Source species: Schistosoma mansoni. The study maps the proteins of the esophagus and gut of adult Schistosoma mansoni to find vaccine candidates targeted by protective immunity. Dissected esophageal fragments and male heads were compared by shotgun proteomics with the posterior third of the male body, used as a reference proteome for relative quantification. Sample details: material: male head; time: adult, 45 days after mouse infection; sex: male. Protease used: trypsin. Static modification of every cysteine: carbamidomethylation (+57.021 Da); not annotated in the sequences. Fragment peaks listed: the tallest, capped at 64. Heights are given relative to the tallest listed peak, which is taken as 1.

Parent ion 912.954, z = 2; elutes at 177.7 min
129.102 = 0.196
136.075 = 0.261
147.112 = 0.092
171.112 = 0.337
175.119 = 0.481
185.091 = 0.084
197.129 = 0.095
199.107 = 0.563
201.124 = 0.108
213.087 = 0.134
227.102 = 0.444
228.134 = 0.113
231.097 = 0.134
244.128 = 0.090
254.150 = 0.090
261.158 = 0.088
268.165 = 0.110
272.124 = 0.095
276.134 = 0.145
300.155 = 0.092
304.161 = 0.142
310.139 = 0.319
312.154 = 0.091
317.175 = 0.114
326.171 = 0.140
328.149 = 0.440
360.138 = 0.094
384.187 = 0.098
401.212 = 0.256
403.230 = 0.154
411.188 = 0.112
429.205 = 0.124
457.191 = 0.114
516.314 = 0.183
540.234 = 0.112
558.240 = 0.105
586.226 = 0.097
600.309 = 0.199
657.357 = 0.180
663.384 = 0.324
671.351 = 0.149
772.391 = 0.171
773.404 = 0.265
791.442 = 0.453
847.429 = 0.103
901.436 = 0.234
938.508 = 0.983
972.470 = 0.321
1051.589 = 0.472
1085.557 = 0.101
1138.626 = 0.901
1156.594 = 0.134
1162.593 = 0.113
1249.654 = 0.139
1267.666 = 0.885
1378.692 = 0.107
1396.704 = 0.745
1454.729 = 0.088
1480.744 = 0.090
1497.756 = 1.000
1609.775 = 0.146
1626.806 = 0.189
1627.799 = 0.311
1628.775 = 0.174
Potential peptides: {"TPETEESLFQFLVER": "99%"}
Molecular formula: C82H125N19O28
Monoisotopic mass: 1823.8941 Da
Intensity explained: 72%
Bond coverage: 13 of 14
Organism: Schistosoma mansoni
Precursor neutral mass: 1823.893 Da
Order not shown by the fragments: T1-P2
Peak labels: 175.12 y(1) | 304.16 y(2) | 403.23 y(3) | 516.31 y(4) | 663.38 y(5) | 791.44 y(6) | 938.51 y(7) | 1051.59 y(8) | 1138.63 y(9) | 1267.67 y(10) | 1396.70 y(11) | 1497.76 y(12) | 1626.81 y(13) | 199.11 b(2) | 328.15 b(3) | 558.24 b(5) | 1249.65 y(10)-18 | 1378.69 y(11)-18 | 1480.74 y(12)-17 | 1609.78 y(13)-17 | 310.14 b(3)-18 | 411.19 b(4)-18 | 540.23 b(5)-18 | 171.11 a(2) | 300.16 a(3) | 201.12 internal-SL | 213.09 internal-ET-18 | 227.10 internal-PE | 231.10 internal-ET | 261.16 internal-LF | 276.13 internal-FQ | 360.14 internal-ETE | 457.19 internal-PETE | 1627.80 y(13)+i